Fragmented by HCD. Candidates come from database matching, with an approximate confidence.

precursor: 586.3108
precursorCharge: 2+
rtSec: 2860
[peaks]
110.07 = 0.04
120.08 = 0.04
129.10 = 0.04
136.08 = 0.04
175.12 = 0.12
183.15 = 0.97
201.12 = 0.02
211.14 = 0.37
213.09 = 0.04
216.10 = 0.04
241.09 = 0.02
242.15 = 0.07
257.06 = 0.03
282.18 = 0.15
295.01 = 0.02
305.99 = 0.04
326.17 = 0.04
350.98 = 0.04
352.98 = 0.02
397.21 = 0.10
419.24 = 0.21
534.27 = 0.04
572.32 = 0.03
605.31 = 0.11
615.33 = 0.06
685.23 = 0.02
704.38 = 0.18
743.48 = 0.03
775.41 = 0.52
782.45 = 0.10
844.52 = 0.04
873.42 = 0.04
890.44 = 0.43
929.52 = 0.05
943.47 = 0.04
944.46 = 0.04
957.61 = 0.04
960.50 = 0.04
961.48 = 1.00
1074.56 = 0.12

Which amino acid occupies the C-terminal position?
R (arginine).

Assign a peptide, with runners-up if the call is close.
PIAN[Deamidated]AVADMLR (0.99)

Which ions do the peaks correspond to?
175.12 -> y1, 183.15 -> a2, 211.14 -> b2, 242.15 -> AVA internal, 282.18 -> b3, 397.21 -> b4, 419.24 -> y3, 534.27 -> y4, 605.31 -> y5, 704.38 -> y6, 775.41 -> y7, 873.42 -> y8-NH3, 890.44 -> y8, 943.47 -> y9-H2O, 944.46 -> y9-NH3, 961.48 -> y9, 1074.56 -> y10

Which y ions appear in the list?
y1, y3, y4, y5, y6, y7, y8, y9 and y10.

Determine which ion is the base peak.
The peak at m/z 961.48 is the ion y9, which here means the last 9 residues (ANAVADMLR), charge 1+.

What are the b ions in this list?
b2, b3 and b4.